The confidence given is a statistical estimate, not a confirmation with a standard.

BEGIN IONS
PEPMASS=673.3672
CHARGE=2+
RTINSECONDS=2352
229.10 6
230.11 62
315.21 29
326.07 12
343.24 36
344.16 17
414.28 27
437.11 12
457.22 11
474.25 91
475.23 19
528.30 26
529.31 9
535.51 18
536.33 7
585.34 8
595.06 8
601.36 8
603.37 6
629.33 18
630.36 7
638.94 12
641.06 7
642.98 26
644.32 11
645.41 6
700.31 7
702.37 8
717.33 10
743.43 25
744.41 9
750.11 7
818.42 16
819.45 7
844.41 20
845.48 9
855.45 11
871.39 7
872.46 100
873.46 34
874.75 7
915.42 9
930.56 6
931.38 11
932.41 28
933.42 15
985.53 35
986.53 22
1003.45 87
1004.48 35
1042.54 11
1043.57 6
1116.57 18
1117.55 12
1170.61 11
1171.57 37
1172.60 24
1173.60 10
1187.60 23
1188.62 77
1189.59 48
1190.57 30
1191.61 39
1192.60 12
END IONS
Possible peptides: {"(+229.16)-IANTNEIGER": "very high"}
Mods: a TMT 6/10/11-plex tag on the N-terminus; Molecular formula: C53[13C]4H97N16[15N]O20; Monoisotopic mass: 1344.7200 Da; Share of listed intensity explained: 60%; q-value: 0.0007; Protein: Pyruvate kinase (PCAL00307_LOCUS4936, A0A7S3ZP39); Species: Pelagomonas calceolata
Peak assignments:
mz,ion
315.21,a1
343.24,b1
414.28,b2
457.22,y4-17
474.25,y4
475.23,y4+i
528.30,b3
529.31,b3+i
601.36,a4
603.37,y5
629.33,b4
630.36,b4+i
700.31,y6-17
717.33,y6
743.43,b5
744.41,b5+i
818.42,y7
819.45,y7+i
844.41,a6
855.45,b6-17
872.46,b6
873.46,b6+i
915.42,y8-17
932.41,y8
933.42,y8+i
985.53,b7
986.53,b7+i
1003.45,y9
1004.48,y9+i
1042.54,b8
1043.57,b8+i
1171.57,b9
1172.60,b9+i

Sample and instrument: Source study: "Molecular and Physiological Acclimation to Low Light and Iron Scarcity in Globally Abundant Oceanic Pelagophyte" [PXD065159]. Sampled organism(s): Pelagomonas calceolata. Recorded for this sample: strain: CCMP1756; material: cells; medium: Aquil synthetic seawater; mixed conditions: iron replete, deplete and resupply at high and low light, day and night, plus pooled reference; fraction: 3. Protease for the digest: trypsin. Precursors were fragmented using CID; instrument: LTQ Orbitrap Velos. Expect fragment mass errors of up to 0.5 m/z.